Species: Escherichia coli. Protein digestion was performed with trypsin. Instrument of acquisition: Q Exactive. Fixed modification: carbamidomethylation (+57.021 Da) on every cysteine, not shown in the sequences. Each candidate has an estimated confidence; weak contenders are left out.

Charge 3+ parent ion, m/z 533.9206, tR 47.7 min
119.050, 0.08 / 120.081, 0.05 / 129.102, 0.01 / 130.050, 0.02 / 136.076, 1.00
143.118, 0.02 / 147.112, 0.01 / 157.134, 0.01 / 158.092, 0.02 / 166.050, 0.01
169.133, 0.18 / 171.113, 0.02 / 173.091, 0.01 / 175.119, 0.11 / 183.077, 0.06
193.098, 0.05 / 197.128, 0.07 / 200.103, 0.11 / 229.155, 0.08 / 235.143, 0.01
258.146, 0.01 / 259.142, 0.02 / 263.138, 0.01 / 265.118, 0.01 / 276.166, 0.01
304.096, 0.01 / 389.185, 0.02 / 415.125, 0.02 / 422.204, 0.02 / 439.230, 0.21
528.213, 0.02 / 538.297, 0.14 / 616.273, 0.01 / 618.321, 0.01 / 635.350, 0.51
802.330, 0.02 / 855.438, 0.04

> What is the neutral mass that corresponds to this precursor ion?
1598.740 Da, from (m/z − 1.00728) × 3.

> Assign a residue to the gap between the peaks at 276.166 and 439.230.
The residue matching the gap of 163.064 is tyrosine (Y), residue mass 163.063.

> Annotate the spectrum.
175.119 y1
276.166 y2
439.230 y3
538.297 y4
635.350 y5
855.438 y7
200.103 b2
616.273 b6
158.092 y1-NH3
259.142 y2-NH3
422.204 y3-NH3
618.321 y5-NH3
183.077 b2-NH3
143.118 internal GL-CO
169.133 internal PV-CO
171.113 internal GL
197.128 internal PV
235.143 internal VY-CO
263.138 internal VY
265.118 internal YT
304.096 internal MDG
136.076 imm(Y)

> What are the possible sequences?
AQMDGLEGYPVYTR 99%

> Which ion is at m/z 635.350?
For m/z 635.350, the assignment is y5: the last 5 residues (PVYTR), charge 1+.